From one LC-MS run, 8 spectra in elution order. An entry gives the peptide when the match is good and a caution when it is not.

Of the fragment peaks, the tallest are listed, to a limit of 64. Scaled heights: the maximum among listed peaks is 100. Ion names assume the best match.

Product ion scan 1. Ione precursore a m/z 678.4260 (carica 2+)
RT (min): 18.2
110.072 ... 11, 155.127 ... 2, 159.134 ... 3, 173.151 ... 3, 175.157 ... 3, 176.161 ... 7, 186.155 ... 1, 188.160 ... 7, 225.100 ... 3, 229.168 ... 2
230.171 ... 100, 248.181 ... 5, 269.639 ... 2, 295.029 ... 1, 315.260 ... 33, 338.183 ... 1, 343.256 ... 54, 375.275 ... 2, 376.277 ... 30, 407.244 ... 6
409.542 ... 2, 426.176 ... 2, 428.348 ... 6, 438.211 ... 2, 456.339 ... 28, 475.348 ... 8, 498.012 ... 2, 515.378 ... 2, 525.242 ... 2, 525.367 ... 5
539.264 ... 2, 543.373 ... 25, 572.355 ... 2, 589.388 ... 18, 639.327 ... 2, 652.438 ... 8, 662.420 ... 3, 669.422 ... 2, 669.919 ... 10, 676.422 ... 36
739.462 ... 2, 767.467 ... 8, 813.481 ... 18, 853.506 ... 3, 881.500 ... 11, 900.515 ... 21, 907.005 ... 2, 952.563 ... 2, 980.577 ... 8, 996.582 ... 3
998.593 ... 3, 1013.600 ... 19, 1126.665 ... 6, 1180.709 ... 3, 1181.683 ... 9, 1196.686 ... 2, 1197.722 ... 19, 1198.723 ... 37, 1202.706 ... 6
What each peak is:
y1	376.277
y2	475.348
y3	589.388
y4	676.422
y5	813.481
y5²⁺	407.244
y6	900.515
y7	1013.600
b1	343.256
b2	456.339
b3	543.373
b5	767.467
b6	881.500
b7	980.577
b3-H2O	525.367
b4-H2O	662.420
a1	315.260
a2	428.348
a3	515.378
precursor-H2O²⁺	669.422
precursor-NH3²⁺	669.919
SH internal	225.100
LSH internal	338.183
SHSN internal	426.176
HSNV internal	438.211
H immonium	110.072
whole tag	230.171
Putative peptide: [+229.1629]-ILSHSNVK[+229.1629]
P(correct): 99%
Share of listed intensity explained: 76% | Organism: Homo sapiens | Specificity: one end was not made by the enzyme

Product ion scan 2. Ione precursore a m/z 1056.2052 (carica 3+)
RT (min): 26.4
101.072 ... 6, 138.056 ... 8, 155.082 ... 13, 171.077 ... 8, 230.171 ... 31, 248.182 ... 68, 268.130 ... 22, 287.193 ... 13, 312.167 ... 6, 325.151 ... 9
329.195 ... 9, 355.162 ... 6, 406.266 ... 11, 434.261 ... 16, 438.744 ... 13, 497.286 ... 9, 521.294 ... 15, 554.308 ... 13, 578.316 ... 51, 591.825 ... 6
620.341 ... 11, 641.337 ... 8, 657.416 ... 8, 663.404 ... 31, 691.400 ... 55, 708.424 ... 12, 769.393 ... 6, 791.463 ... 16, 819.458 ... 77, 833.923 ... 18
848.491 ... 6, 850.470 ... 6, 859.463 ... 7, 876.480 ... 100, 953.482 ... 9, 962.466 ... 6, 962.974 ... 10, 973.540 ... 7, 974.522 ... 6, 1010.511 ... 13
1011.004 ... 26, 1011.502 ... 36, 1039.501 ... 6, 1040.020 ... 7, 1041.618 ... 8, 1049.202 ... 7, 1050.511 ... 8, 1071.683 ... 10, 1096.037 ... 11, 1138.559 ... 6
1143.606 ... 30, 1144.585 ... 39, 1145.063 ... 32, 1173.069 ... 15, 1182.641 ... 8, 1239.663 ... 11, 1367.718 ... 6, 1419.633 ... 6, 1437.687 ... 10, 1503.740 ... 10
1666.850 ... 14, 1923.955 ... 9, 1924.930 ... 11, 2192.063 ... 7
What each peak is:
y4	497.286
y6	691.400
y7	819.458
y10²⁺	578.316
y9-NH3	1010.511
y10-NH3	1138.559
Q immonium	101.072
whole tag	230.171
Putative peptide: [+229.1629]-QGPAMDGTAAEPRP[+15.9949]GAGSLQHAQPPPQPR isolated at M+2
P(correct): 35%
Runners-up: [+229.1629]-QGPAM[+15.9949]DGTAAEPRPGAGSLQHAQPPPQPR isolated at M+2 15%
The fragments leave the site open.

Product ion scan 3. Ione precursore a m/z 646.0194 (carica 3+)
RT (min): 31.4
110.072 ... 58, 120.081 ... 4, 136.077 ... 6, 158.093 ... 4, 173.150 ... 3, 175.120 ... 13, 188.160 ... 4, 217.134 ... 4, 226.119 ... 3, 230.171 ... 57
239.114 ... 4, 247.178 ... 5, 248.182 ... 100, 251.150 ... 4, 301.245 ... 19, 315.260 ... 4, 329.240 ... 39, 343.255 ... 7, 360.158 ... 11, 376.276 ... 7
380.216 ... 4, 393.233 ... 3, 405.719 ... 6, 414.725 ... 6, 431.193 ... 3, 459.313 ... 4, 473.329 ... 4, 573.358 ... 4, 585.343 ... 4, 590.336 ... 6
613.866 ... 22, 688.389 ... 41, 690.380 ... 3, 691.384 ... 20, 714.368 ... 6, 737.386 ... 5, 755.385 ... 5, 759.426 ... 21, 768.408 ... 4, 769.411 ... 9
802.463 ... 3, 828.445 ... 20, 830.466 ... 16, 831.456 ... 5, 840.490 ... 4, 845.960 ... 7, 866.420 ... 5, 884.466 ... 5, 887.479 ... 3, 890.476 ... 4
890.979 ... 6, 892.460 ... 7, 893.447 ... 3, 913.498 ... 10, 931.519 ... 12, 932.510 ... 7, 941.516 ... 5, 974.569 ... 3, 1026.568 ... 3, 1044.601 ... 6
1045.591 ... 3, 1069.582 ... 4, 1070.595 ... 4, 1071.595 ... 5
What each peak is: -
Putative peptide: none found

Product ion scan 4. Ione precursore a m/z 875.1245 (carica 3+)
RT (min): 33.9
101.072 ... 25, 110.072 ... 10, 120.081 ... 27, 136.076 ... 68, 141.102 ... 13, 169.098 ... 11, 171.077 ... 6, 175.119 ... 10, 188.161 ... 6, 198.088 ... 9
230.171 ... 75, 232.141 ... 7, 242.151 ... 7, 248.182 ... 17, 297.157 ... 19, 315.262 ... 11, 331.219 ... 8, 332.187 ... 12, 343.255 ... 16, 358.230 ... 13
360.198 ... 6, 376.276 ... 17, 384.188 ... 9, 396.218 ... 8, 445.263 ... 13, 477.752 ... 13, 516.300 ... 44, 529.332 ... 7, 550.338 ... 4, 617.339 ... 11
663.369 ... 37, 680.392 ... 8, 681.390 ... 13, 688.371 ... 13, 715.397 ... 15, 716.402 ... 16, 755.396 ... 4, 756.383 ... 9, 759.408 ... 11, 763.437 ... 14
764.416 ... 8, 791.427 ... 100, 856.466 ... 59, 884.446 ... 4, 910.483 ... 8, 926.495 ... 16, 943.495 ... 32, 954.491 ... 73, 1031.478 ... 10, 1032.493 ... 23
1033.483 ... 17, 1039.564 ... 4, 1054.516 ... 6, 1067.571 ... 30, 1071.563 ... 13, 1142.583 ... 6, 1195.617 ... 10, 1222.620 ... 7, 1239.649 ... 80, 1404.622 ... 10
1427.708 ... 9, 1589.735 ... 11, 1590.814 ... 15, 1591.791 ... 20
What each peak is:
y1	175.119
y2	232.141
y3	360.198
y6	617.339
y7	688.371
y8	759.408
y9	856.466
y10	943.495
y11	1071.563
y12	1142.583
y13	1239.649
y15	1427.708
b1	358.230
b2	445.263
b3	516.300
b4	663.369
b5	791.427
b6	954.491
b7	1067.571
y11-NH3	1054.516
y13-NH3	1222.620
a5	763.437
a6	926.495
PA-CO internal	141.102
PA internal	169.098
LQ internal	242.151
PAQ internal	297.157
PAQS internal	384.188
Q immonium	101.072
F immonium	120.081
Y immonium	136.076
whole tag	230.171
Putative peptide: [+229.1629]-QSAFQYLQSTPAQSPAAGTVQGR isolated at M+1
P(correct): 99%
Share of listed intensity explained: 71% | Organism: Homo sapiens

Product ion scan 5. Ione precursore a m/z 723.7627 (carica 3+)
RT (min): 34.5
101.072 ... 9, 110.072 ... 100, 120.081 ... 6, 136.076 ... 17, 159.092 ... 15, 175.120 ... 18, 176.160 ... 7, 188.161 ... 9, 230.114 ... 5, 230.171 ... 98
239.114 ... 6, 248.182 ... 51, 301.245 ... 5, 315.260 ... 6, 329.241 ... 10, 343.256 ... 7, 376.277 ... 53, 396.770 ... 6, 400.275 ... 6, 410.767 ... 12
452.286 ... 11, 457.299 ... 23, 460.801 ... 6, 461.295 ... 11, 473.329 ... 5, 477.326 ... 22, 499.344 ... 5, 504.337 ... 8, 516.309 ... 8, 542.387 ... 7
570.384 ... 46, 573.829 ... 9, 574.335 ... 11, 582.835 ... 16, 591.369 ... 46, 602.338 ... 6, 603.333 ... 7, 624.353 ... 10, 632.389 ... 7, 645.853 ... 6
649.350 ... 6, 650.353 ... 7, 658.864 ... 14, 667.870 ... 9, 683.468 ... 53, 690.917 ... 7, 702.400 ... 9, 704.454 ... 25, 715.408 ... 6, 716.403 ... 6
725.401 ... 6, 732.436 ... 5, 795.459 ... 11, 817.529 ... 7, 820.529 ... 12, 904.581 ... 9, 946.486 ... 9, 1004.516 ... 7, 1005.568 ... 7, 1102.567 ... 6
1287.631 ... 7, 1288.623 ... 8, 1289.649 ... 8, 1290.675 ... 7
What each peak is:
y1	376.277
y2	477.326
y3	591.369
y4	704.454
b1	329.241
b2	457.299
b3	570.384
b4	683.468
b5	820.529
b5²⁺	410.767
b6²⁺	461.295
b8²⁺	582.835
b6-H2O²⁺	452.286
b8-H2O²⁺	573.829
b9-H2O²⁺	624.353
b10-H2O²⁺	667.870
a1	301.245
a3	542.387
TQ internal	230.114
HT internal	239.114
Q immonium	101.072
H immonium	110.072
whole tag	230.171
b8-H2O²⁺ M+1	574.335
Putative peptide: [+229.1629]-VQLLHTQN[+0.9840]TSLINTK[+229.1629]
P(correct): 90%
Runners-up: [+229.1629]-VQLLHTQ[+0.9840]NTSLINTK[+229.1629] 10%
The fragments leave the site open.
Share of listed intensity explained: 63%

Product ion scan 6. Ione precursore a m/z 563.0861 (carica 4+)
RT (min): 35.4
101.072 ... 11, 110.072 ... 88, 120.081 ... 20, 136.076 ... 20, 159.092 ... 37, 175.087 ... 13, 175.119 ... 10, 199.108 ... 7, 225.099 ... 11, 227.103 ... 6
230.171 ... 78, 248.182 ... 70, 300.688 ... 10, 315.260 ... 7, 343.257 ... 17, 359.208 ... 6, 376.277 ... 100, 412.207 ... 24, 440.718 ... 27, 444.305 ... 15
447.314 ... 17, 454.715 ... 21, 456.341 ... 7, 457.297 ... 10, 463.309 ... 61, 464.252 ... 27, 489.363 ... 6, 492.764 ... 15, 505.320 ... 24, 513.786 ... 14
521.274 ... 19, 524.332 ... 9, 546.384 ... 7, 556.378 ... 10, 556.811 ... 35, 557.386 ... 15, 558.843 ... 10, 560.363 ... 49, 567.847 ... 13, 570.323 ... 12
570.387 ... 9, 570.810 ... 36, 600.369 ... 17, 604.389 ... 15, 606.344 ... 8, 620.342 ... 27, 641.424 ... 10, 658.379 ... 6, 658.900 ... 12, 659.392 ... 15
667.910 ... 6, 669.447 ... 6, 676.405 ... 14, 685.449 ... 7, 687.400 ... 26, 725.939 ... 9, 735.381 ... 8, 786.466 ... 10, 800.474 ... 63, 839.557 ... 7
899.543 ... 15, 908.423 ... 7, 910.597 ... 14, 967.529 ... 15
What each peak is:
y1	376.277
y2	463.309
y3	560.363
y5	786.466
b2	457.297
b4	669.447
b6	839.557
b7	910.597
b8²⁺	524.332
b9²⁺	567.847
b11²⁺	667.910
y7-NH3²⁺	492.764
b9-H2O²⁺	558.843
b11-H2O²⁺	658.900
b11-NH3²⁺	659.392
Q immonium	101.072
H immonium	110.072
whole tag	230.171
Putative peptide: [+229.1629]-VQVLLGAHSLSQPEPSK[+229.1629] isolated at M+1
P(correct): 99%
Share of listed intensity explained: 39% | Organism: Homo sapiens

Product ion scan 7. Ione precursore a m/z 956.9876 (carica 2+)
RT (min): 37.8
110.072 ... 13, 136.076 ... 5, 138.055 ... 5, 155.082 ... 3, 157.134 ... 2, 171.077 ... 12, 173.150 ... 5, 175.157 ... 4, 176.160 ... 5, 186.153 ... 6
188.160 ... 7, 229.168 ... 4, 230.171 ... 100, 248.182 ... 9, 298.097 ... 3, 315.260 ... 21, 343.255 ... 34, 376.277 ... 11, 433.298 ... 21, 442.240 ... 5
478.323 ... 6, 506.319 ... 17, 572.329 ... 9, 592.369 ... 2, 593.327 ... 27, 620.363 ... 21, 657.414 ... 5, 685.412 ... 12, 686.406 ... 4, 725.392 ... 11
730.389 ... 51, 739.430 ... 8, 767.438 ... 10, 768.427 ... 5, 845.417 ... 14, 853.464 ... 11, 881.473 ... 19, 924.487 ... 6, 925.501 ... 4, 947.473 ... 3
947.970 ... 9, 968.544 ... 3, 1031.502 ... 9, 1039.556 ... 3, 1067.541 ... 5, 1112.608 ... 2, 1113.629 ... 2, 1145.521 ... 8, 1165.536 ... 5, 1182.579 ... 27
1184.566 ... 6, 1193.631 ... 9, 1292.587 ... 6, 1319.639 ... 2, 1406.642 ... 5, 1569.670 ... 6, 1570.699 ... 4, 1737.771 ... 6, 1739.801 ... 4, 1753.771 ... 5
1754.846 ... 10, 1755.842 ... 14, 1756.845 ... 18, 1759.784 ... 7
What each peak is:
y1	376.277
y2	433.298
y3	593.327
y4	730.389
y5	845.417
y6	1031.502
y9	1406.642
b1	343.255
b2	506.319
b3	620.363
b4	767.438
b5	881.473
b7	1182.579
b8	1319.639
a1	315.260
a2	478.323
a3	592.369
precursor-H2O²⁺	947.473
precursor-NH3²⁺	947.970
HC[+57.0215] internal	298.097
H immonium	110.072
Y immonium	136.076
whole tag	230.171
Putative peptide: [+229.1629]-LYNFNWDHC[+57.0215]GK[+229.1629] isolated at M+1
P(correct): 99%
Share of listed intensity explained: 62%

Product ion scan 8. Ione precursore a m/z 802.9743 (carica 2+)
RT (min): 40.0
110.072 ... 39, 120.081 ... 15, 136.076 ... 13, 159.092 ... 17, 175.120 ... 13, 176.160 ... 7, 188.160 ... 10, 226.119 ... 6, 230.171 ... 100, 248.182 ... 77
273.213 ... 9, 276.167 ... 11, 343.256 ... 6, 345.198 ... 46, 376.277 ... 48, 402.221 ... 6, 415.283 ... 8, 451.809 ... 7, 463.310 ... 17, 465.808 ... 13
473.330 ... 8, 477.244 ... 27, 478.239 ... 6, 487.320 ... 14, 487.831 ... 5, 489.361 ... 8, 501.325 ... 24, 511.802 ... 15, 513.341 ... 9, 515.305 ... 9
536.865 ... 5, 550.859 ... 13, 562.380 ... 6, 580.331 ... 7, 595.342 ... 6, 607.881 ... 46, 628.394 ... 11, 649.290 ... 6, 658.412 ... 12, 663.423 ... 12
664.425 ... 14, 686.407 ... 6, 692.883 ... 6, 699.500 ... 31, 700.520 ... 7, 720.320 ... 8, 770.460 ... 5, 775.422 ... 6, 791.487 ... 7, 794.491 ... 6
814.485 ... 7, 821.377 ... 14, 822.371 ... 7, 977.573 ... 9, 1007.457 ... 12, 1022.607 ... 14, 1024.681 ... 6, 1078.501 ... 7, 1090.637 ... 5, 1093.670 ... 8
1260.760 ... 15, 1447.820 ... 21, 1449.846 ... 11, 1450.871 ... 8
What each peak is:
y1	376.277
y2	463.310
y3	562.380
y4	663.423
y5	791.487
y6	977.573
y9	1260.760
b1	345.198
b2	402.221
b3	515.305
b4	628.394
W immonium	159.092
whole tag	230.171
Putative peptide: [+229.1629]-N[+0.9840]GILWQTVSK[+229.1629]
P(correct): 99%
Share of listed intensity explained: 32% | Organism: Homo sapiens

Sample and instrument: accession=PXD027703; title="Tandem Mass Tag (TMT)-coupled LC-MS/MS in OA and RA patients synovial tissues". The material is from Homo sapiens. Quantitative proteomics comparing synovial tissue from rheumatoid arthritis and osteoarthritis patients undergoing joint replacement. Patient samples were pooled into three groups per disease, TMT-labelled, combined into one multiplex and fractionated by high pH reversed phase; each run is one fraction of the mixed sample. Recorded for this sample: run type: fraction series; material: synovial tissue; mixed groups: rheumatoid arthritis pools and osteoarthritis pools; extract: high pH reversed-phase peptide fraction. The proteins were cleaved with trypsin. Acquisition details: instrument Q Exactive, fragmentation HCD.